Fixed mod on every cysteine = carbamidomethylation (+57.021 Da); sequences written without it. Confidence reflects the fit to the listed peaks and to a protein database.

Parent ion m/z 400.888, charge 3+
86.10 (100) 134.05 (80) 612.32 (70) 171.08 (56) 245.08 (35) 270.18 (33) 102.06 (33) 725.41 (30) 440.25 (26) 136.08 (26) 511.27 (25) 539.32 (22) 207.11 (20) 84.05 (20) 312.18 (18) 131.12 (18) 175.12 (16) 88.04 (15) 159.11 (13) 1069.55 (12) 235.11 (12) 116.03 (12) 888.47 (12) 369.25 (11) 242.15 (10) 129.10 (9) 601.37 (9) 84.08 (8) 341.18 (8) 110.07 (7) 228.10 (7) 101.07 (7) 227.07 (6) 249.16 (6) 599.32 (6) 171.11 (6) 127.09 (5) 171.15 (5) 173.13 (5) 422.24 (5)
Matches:
* LQAYITAQHR	high
Molecular formula: C53H85N17O15
Matched intensity: 43%
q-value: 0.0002
Peak identities: 86.10 = immonium L/I; 612.32 = y(5); 725.41 = y(6); 136.08 = immonium Y; 511.27 = y(4); 84.05 = immonium Q-NH3; 312.18 = y(2); 175.12 = y(1); 1069.55 = y(9)-H2O; 888.47 = y(7); 242.15 = b(2); 110.07 = immonium H; 101.07 = immonium Q

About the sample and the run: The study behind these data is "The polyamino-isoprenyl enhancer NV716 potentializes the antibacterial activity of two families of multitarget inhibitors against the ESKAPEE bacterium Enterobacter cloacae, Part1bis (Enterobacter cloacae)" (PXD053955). Species: Enterobacter cloacae. Sample details: strain: ATCC 23355; material: cell lysate; extract: streptavidin enrichment of click-labelled proteins. The sample was digested using trypsin. These spectra were measured on Q Exactive Plus. These are deconvoluted peaks, so an ion of higher charge, the precursor included, can appear at its 1+ m/z.